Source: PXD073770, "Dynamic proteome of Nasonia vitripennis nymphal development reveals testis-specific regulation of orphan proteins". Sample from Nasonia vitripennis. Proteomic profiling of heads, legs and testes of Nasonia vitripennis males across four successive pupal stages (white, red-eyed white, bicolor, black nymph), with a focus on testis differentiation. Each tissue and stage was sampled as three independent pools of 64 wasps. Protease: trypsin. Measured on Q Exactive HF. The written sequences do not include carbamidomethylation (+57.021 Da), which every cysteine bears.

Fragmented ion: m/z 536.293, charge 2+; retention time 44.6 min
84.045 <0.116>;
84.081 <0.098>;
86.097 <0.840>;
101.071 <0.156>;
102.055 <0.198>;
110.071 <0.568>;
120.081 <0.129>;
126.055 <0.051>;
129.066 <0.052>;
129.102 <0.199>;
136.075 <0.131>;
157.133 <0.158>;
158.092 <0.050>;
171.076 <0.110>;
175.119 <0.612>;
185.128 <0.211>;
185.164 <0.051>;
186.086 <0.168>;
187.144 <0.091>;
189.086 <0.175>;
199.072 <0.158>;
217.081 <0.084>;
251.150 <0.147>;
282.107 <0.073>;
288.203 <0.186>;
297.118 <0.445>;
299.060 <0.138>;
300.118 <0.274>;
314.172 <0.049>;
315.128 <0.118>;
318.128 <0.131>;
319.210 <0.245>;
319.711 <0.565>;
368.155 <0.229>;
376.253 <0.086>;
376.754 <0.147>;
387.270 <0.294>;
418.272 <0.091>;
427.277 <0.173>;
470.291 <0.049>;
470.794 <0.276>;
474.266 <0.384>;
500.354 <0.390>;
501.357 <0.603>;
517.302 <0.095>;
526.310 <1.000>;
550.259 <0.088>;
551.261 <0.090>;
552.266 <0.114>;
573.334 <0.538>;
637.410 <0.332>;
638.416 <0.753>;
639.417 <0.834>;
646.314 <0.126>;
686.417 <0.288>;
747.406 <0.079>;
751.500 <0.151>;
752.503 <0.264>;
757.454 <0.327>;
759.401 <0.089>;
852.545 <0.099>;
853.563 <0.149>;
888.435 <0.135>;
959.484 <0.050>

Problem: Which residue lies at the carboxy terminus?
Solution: It is arginine (R).

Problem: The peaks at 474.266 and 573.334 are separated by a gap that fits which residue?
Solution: Gap of 99.068 observed, consistent with residue mass 99.068 for valine (V).

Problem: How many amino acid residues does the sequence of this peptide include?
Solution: A total of 10 residues.

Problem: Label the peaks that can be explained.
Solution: 175.119 is y1, 474.266 is y4, 573.334 is y5, 686.417 is y6, 757.454 is y7, 315.128 is b3, 158.092 is y1-NH3, 297.118 is b3-H2O, 368.155 is b4-H2O, 102.055 is a1, 84.045 is imm(E-H2O), 86.097 is imm(L/I), 101.071 is imm(Q)

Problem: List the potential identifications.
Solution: EGQALVALDR 99%

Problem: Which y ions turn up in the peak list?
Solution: y1, y4, y5, y6 and y7.

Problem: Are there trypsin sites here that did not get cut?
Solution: The peptide contains none.

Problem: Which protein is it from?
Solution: Actin-binding LIM protein 2 (A0A7M7H5L4), residues 211 to 220 (shared; other genes: 11).

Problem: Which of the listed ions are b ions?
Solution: b3.